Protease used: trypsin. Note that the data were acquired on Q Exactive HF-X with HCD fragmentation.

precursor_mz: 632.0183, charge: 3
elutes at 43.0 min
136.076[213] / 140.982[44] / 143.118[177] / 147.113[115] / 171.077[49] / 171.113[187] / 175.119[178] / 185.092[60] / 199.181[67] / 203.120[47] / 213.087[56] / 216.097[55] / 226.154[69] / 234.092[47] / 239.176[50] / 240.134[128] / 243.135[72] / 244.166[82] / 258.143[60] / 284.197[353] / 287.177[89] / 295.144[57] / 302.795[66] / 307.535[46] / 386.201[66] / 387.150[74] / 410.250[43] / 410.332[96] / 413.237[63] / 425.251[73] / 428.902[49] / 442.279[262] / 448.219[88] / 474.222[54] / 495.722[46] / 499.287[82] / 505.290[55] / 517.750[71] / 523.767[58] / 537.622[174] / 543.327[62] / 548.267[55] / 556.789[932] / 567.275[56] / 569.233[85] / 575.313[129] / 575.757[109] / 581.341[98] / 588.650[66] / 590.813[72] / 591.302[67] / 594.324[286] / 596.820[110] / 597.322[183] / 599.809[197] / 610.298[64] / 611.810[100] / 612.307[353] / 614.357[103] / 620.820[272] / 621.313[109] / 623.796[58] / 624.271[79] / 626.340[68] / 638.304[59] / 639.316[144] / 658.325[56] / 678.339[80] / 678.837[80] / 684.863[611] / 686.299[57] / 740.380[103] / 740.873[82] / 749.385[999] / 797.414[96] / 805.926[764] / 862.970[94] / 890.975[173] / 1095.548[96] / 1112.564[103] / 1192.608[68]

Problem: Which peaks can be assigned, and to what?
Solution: y12(2+) = 749.385, y9(2+) = 556.789, y13(2+) = 805.926, y11(2+) = 684.863, y10-17(2+) = 612.307, b3 = 284.197, y15(3+) = 594.324, y10(2+) = 620.820, b2 = 171.113, y1 = 175.119, a2 = 143.118, y13(3+) = 537.622, y15(2+) = 890.975, y14(3+) = 575.313, internal-EK-18 = 240.134, y12-18(2+) = 740.380, y9 = 1112.564, y10-18(2+) = 611.810, y9-17 = 1095.548, y13-17(2+) = 797.414, y4(2+) = 287.177, internal-IEKQ = 499.287, y12-17(2+) = 740.873, internal-IE = 243.135, prec-17(3+) = 626.340, internal-EKQ = 386.201, internal-GIIE = 413.237, internal-PS = 185.092, internal-EK = 258.143, y9-17(2+) = 548.267

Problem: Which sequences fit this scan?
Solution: LGIIEKQPSPEELRER
Confidence: almost certain
Other possibilities: none found